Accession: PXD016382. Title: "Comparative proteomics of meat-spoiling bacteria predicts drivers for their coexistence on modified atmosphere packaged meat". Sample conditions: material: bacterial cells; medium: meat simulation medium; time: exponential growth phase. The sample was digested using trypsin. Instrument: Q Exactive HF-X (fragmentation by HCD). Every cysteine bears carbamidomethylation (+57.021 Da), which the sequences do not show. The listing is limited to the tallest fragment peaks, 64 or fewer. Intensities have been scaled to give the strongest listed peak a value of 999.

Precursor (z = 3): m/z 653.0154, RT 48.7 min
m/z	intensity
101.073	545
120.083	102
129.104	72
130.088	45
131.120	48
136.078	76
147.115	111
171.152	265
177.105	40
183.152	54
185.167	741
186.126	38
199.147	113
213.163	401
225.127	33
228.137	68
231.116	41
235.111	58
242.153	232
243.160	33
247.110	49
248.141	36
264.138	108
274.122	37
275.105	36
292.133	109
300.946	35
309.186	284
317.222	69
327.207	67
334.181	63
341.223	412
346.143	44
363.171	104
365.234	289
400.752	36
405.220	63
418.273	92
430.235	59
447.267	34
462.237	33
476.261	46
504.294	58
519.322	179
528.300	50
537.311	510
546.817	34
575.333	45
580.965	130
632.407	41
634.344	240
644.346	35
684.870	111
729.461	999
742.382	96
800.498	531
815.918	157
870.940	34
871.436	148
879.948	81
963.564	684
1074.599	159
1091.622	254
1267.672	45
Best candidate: VVQFDTPDNILREPADK
Match probability: 0.99
Formula: C86H137N23O29
Error: +14.9 ppm
Intensity explained: 24%
Backbone bonds with an ion: 8 of 16
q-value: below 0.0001
Stretches of unproven order: P7-D8, N9-E13, P14-D16
Labelled peaks:
101.073	545	Q immonium
120.083	102	F immonium
129.104	72	y1-H2O
130.088	45	y1-NH3
131.120	48	unknown
136.078	76	unknown
147.115	111	y1
171.152	265	a2
177.105	40	unknown
183.152	54	unknown
185.167	741	unknown
186.126	38	unknown
199.147	113	b2
213.163	401	unknown
225.127	33	unknown
228.137	68	unknown
231.116	41	unknown
235.111	58	unknown
242.153	232	unknown
243.160	33	unknown
247.110	49	unknown
248.141	36	unknown
264.138	108	unknown
274.122	37	unknown
275.105	36	unknown
292.133	109	unknown
300.946	35	unknown
309.186	284	unknown
317.222	69	unknown
327.207	67	b3
334.181	63	unknown
341.223	412	unknown
346.143	44	unknown
363.171	104	unknown
365.234	289	unknown
400.752	36	unknown
405.220	63	unknown
418.273	92	unknown
430.235	59	y4
447.267	34	unknown
462.237	33	unknown
476.261	46	unknown
504.294	58	unknown
519.322	179	unknown
528.300	50	y9++
537.311	510	unknown
546.817	34	unknown
575.333	45	unknown
580.965	130	unknown
632.407	41	unknown
634.344	240	y11++
644.346	35	unknown
684.870	111	y12++
729.461	999	unknown
742.382	96	y13++
800.498	531	unknown
815.918	157	y14++
870.940	34	y15-H2O++
871.436	148	y15-NH3++
879.948	81	y15++
963.564	684	unknown
1074.599	159	unknown
1091.622	254	unknown
1267.672	45	y11